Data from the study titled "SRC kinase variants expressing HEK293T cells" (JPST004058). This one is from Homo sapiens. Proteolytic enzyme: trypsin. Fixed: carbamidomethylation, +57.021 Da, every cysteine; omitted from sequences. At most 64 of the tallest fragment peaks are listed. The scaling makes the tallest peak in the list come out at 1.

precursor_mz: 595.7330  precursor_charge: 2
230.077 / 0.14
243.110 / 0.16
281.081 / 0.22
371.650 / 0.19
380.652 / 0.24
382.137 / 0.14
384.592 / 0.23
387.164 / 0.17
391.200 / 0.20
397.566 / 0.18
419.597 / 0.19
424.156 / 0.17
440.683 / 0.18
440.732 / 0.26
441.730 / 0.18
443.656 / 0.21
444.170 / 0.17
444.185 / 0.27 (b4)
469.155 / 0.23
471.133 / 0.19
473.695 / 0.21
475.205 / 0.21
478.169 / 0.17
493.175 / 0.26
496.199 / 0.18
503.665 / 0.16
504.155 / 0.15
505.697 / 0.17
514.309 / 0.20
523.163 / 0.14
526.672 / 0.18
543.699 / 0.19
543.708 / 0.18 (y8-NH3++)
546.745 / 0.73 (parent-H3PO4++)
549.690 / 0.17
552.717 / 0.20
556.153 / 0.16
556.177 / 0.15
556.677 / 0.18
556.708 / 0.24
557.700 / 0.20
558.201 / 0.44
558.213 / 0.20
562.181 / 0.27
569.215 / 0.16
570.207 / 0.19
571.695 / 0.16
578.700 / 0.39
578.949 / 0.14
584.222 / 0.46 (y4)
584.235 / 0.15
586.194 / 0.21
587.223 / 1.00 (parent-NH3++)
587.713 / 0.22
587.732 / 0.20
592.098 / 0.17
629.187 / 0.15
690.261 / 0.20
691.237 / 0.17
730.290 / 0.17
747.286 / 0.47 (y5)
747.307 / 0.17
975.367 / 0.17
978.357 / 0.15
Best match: SNNQYY[+79.9663]HGK (confidence 90%)
PTMs: phosphorylation on Y6; Explained intensity: 22%; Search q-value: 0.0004; Protein match: Terminal nucleotidyltransferase 4B (TENT4B, Q8NDF8); Location: 549-557